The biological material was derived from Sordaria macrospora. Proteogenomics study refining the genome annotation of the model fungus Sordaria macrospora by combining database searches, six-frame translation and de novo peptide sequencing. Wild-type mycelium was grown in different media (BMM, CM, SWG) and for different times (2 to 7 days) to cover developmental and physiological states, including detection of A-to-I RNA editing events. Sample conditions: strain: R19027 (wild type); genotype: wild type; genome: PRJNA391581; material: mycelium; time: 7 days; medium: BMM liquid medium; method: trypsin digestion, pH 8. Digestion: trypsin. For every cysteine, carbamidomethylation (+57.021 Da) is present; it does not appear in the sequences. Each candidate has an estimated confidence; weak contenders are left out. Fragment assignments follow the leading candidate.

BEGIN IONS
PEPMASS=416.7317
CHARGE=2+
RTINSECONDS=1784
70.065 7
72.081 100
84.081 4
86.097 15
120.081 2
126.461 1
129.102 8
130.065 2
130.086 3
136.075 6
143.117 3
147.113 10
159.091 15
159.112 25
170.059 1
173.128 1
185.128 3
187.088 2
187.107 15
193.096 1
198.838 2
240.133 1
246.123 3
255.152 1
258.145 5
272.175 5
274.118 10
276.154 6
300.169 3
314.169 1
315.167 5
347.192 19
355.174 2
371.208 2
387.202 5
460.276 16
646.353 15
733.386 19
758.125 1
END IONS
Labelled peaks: y1 +K = 147.113; y2 +E = 276.154; y3 +A = 347.192; y4 +L = 460.276; y5 +W = 646.353; y6 +S = 733.386; b2 +VS = 187.107; y1-H2O = 129.102; y1-NH3 = 130.086; y2-H2O = 258.145; y5-NH3++ = 315.167; b3-H2O = 355.174; a2 = 159.112; internal LA = 185.128; internal SW-CO = 246.123; internal WL-CO = 272.175; internal SW = 274.118; internal WL = 300.169; internal LAE = 314.169; internal WLA = 371.208; internal SWL = 387.202; imm. V = 72.081; imm. K-NH3 = 84.081; imm. L/I = 86.097; imm. W = 159.091
Assignment: VSWLAEK
Probability: 99%
Mods: none; Calculated monoisotopic mass: 831.4491 Da; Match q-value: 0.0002; Source protein: COP9 signalosome complex subunit 2 (SMACR_01284, A0A8S8ZWB1); Residues: 373-379; Observed mass: 831.449 Da; Order not fixed by the main ion series: none